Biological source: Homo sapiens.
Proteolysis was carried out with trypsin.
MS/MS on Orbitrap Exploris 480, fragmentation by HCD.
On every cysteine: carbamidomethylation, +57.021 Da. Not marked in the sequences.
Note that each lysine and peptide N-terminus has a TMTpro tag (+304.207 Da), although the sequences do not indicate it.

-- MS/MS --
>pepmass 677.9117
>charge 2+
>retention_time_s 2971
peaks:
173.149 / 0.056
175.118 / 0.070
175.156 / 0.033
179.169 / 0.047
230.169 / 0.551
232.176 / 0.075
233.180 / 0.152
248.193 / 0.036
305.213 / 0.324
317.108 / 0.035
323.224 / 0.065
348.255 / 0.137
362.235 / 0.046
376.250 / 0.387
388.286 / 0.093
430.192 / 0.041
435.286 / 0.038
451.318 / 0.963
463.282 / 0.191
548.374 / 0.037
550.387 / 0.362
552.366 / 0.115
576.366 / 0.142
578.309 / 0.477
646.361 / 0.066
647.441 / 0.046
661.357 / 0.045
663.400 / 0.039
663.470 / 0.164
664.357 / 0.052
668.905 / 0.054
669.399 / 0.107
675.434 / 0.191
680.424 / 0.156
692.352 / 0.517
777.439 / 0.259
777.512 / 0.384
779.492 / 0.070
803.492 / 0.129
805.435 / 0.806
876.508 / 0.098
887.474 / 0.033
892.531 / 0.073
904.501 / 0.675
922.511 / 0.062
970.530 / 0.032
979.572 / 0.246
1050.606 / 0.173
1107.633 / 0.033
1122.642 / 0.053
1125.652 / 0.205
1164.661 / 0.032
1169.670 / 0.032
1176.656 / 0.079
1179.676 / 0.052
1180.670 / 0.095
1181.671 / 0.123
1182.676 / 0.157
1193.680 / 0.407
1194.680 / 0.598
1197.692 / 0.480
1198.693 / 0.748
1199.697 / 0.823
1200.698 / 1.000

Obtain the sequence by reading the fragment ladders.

The precursor has m/z 677.9117 and charge 2+, which gives a neutral mass of 1353.809 Da.

y ladder, starting at 19.018 for water plus a proton, read from the C-terminus:
y1 451.318: +432.300 = K(+304.21)
y2 550.387: +99.069 = V
y3 663.470: +113.083 = L/I
y4 777.512: +114.042 = N
y5 892.531: +115.019 = D
y6 979.572: +87.041 = S
The gap from the last y ion to the whole peptide (MH+) is 375.24, which corresponds to A with the terminal +304.21

Here is the b series, read from the N-terminus and starting from a proton (1.007):
b1 376.250: +375.243 = A with the terminal +304.21
b2 463.282: +87.032 = S
b3 578.309: +115.027 = D
b4 692.352: +114.043 = N
b5 805.435: +113.083 = L/I
b6 904.501: +99.066 = V
From the last b ion to the whole peptide (MH+ - H2O): 432.30 = K(+304.21)

The spectrum matches ASDNLVK, whose calculated mass is 1353.811 Da. The steps do not tell L from I, so the letters chosen there are not shown by the ladders.

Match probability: 0.99
Interpreted peaks: 305.213 (whole tag), 317.108 (internal SDN), 348.255 (a1), 376.250 (b1), 430.192 (internal SDNL), 435.286 (a2), 451.318 (y1), 463.282 (b2), 550.387 (y2), 578.309 (b3), 663.470 (y3), 664.357 (a4), 668.905 (precursor-H2O++), 669.399 (precursor-NH3++), 692.352 (b4), 777.439 (a5), 777.512 (y4), 805.435 (b5), 876.508 (a6), 887.474 (b6-NH3), 892.531 (y5), 904.501 (b6), 979.572 (y6)